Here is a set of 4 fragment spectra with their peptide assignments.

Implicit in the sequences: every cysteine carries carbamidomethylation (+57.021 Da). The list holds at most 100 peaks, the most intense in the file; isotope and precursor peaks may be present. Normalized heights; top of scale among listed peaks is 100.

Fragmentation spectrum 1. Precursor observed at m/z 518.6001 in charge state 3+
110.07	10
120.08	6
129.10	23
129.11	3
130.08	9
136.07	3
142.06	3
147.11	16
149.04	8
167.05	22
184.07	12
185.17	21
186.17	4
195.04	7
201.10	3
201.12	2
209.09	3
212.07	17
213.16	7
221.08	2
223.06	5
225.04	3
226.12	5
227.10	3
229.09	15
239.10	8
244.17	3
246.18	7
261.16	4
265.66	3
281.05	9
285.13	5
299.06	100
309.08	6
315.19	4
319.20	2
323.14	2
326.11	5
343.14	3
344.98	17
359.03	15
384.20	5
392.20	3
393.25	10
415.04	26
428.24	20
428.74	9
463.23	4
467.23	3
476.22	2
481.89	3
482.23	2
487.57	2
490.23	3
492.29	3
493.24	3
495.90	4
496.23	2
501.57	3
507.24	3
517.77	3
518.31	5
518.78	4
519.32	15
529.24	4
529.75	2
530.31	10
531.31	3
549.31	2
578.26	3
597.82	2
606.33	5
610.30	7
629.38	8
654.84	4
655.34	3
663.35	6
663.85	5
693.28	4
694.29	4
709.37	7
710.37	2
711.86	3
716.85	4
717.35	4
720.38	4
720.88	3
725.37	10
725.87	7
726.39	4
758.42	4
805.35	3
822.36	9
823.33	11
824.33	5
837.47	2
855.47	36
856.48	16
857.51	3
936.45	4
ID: NNNNNKPEVHFVK
Confidence in the match: 0.99
Other possibilities: -
Annotated peaks: 110.07 immonium H, 120.08 immonium F, 130.08 y1-17, 147.11 y1, 201.10 a2, 212.07 b2-17, 229.09 b2, 246.18 y2, 265.66 y4^2+, 315.19 y5^2+, 326.11 b3-17, 343.14 b3, 384.20 internal VHF, 393.25 y3, 428.24 y7^2+, 428.74 y7^2+ iso1, 463.23 internal PEVH, 492.29 y8^2+, 530.31 y4, 531.31 y4 iso1, 549.31 y9^2+, 597.82 y10-17^2+, 606.33 y10^2+, 610.30 internal PEVHF, 629.38 y5, 654.84 y11-17^2+, 655.34 y11-17^2+ iso1, 663.35 y11^2+, 663.85 y11^2+ iso1, 709.37 internal PEVHFV, 710.37 internal PEVHFV iso1, 711.86 y12-17^2+, 720.38 y12^2+, 720.88 y12^2+ iso1, 758.42 y6, 837.47 y7-18, 855.47 y7, 856.48 y7 iso1

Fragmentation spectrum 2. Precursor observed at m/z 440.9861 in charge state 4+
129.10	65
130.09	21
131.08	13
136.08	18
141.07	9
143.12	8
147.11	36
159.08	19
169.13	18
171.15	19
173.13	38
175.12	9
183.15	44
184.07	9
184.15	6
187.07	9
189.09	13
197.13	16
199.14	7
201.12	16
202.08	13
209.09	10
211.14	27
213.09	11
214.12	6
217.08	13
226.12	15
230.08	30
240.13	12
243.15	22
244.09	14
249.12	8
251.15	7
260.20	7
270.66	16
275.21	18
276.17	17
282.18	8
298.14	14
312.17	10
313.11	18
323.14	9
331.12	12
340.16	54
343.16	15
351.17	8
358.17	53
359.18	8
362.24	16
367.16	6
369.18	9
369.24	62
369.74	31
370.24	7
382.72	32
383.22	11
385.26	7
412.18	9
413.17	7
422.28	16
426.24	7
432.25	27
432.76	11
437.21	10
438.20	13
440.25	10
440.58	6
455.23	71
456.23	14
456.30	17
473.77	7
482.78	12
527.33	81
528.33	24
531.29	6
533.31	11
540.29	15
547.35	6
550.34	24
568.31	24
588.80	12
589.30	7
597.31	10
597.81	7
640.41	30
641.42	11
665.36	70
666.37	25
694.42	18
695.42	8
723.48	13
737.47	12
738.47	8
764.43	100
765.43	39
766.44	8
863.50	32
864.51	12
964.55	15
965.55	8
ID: NKDPLNDTVVDQFKK
Confidence in the match: 0.99
Other possibilities: -
Annotated peaks: 129.10 y1-18, 130.09 y1-17, 147.11 y1, 171.15 internal VV-28, 173.13 internal TV-28, 183.15 internal PL-28, 184.15 internal PL-28 iso1, 189.09 internal DT-28, 199.14 internal VV, 201.12 internal TV, 202.08 internal ND-28, 211.14 internal PL, 213.09 internal DP, 217.08 internal DT, 226.12 b2-17, 230.08 internal ND, 243.15 b2, 244.09 internal DQ, 275.21 y2, 276.17 internal FK, 313.11 internal NDT-18, 331.12 internal NDT, 340.16 b3-18, 343.16 internal LND, 358.17 b3, 359.18 b3 iso1, 382.72 y6^2+, 383.22 y6^2+ iso1, 422.28 y3, 432.25 y7^2+, 432.76 y7^2+ iso1, 437.21 b4-18, 438.20 b4-17, 455.23 b4, 456.23 b4 iso1, 473.77 y8-18^2+, 482.78 y8^2+, 531.29 y9-18^2+, 533.31 y4-17, 540.29 y9^2+, 550.34 y4, 568.31 b5, 588.80 y10-17^2+, 589.30 y10-17^2+ iso1, 597.31 y10^2+, 597.81 y10^2+ iso1, 665.36 y5, 666.37 y5 iso1, 764.43 y6, 765.43 y6 iso1, 766.44 y6 iso2, 863.50 y7, 864.51 y7 iso1, 964.55 y8, 965.55 y8 iso1

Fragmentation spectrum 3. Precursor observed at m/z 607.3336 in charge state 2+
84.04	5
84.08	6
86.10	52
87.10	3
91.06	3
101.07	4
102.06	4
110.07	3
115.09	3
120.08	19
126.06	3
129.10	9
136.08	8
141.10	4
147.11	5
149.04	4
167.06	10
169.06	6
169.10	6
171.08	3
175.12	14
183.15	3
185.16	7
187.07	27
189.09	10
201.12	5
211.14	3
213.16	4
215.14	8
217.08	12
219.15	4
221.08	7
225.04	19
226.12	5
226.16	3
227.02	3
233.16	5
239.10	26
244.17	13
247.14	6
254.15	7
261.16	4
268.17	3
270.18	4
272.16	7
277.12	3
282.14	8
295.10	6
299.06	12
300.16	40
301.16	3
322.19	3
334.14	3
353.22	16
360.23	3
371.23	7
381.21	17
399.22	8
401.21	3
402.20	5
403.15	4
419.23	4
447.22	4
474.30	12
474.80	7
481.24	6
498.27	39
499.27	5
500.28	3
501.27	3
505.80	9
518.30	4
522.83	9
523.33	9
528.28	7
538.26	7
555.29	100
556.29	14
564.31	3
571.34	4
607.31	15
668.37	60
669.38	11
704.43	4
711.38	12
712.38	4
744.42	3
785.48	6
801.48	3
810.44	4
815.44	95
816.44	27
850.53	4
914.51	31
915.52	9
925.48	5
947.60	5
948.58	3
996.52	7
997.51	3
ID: EGLVFLGPPER
Confidence in the match: 0.99
Other possibilities: -
Annotated peaks: 84.04 immonium E-18, 86.10 immonium L/I, 87.10 immonium L/I iso1, 102.06 a1, 120.08 immonium F, 169.06 b2-18, 175.12 y1, 185.16 internal LV-28, 187.07 b2, 213.16 internal LV, 219.15 internal VF-28, 233.16 internal FL-28, 247.14 internal VF, 261.16 internal FL, 268.17 internal LGP, 270.18 internal GLV, 272.16 a3, 282.14 b3-18, 300.16 b3, 301.16 b3 iso1, 360.23 internal LVF, 371.23 a4, 381.21 b4-18, 399.22 b4, 401.21 y3, 481.24 y4-17, 498.27 y4, 499.27 y4 iso1, 528.28 b5-18, 538.26 y5-17, 555.29 y5, 556.29 y5 iso1, 668.37 y6, 669.38 y6 iso1, 815.44 y7, 816.44 y7 iso1, 914.51 y8, 915.52 y8 iso1

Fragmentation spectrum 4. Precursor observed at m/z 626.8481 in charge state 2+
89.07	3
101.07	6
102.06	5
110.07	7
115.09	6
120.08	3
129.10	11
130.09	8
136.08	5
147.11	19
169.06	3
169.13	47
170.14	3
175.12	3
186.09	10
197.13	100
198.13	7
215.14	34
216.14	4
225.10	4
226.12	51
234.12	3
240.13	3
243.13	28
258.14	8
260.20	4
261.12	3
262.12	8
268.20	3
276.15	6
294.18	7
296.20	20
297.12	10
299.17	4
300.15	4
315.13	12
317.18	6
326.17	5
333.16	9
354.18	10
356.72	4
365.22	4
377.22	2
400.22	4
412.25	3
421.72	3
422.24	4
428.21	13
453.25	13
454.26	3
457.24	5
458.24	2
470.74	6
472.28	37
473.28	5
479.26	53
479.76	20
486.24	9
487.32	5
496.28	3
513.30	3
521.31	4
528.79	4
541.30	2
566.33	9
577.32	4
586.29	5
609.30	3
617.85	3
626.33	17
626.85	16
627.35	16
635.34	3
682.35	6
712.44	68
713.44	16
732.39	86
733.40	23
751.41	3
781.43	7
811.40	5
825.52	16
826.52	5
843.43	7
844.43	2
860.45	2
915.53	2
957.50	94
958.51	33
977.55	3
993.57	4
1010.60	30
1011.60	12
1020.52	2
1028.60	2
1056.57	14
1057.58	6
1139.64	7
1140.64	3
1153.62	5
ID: VPVPQPYPVEK
Confidence in the match: 0.90
Other possibilities: -
Annotated peaks: 101.07 immonium Q, 102.06 immonium E, 129.10 y1-18, 130.09 y1-17, 136.08 immonium Y, 147.11 y1, 169.13 a2, 170.14 a2 iso1, 197.13 b2, 198.13 internal PQ-28, 226.12 internal PQ, 258.14 y2-18, 261.12 internal PY, 268.20 a3, 276.15 y2, 294.18 internal PVP, 296.20 b3, 326.17 internal PVE, 421.72 y7-18^2+, 422.24 internal PVPQ, 457.24 internal PYPV, 470.74 y8-17^2+, 472.28 y4, 473.28 y4 iso1, 479.26 y8^2+, 479.76 y8^2+ iso1, 486.24 internal PQPY, 521.31 b5, 528.79 y9^2+, 577.32 y10^2+, 586.29 internal PYPVE, 617.85 prec-18^2+, 626.85 prec^2+, 627.35 prec^2+ iso1, 635.34 y5, 682.35 internal PVPQPY, 732.39 y6, 733.40 y6 iso1, 781.43 b7, 843.43 y7-17, 844.43 y7-17 iso1, 860.45 y7, 957.50 y8, 958.51 y8 iso1, 977.55 b9, 1056.57 y9, 1057.58 y9 iso1, 1153.62 y10

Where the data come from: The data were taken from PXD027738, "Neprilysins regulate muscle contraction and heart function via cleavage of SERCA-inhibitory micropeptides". The biological source of the sample is Drosophila melanogaster. The study asks how the Drosophila endopeptidase Neprilysin 4 (Nep4) regulates SERCA-inhibitory Sarcolamban micropeptides, and through them muscle contraction and heart function. In this dataset, anti-GFP pull-downs from third instar larvae expressing GFP-tagged Nep4 in muscle were run to find interaction partners. Label-free quantification was planned against GFP-only control genotypes. Sample details: material: third instar larvae; genotype: mef2-Gal4 > UAS-Nep4A::roGFP (muscle overexpression of GFP-tagged Nep4); treatment: bait: Nep4A::roGFP; extract: anti-GFP pull-down, on-bead tryptic digest. The enzyme used for digestion was trypsin. The spectra were recorded on Q Exactive.